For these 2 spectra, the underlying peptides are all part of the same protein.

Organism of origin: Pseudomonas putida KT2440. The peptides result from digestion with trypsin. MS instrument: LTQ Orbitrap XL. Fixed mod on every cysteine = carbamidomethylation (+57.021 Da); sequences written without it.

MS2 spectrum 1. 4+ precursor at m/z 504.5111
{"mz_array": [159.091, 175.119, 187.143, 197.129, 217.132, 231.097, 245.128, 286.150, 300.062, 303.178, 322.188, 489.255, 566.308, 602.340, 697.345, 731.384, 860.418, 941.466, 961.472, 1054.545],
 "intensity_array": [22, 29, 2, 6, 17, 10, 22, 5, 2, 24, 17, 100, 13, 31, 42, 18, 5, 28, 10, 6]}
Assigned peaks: y1 at 175.119, y2 at 303.178, y3 at 489.255, y3++ at 245.128, y4 at 602.340, y5 at 731.384, y6 at 860.418, y7 at 961.472, b3 at 322.188, b5 at 566.308, b6 at 697.345, b8 at 941.466, b9 at 1054.545, y2-NH3 at 286.150, int. TE at 231.097, immonium W at 159.091
What it could be: {"LAHPFMPFITEEIWQR": "very strong"}

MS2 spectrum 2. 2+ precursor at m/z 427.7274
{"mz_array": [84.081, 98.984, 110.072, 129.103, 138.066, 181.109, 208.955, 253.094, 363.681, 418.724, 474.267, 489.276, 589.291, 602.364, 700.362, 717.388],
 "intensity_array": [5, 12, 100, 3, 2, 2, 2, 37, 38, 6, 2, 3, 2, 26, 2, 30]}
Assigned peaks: y4 at 489.276, y5 at 602.364, y6 at 717.388, b2 at 253.094, y1-H2O at 129.103, y6-NH3 at 700.362, parent-H2O++ at 418.724, immonium K-NH3 at 84.081, immonium H at 110.072
What it could be: {"HDLGREK": "very strong"}

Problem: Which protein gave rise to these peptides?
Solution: Valine--tRNA ligase (valS, Q88P76).

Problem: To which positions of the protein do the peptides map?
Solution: HDLGREK (100-106), LAHPFMPFITEEIWQR (746-761).

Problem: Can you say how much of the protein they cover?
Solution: Coverage = 23/948 residues = 2%.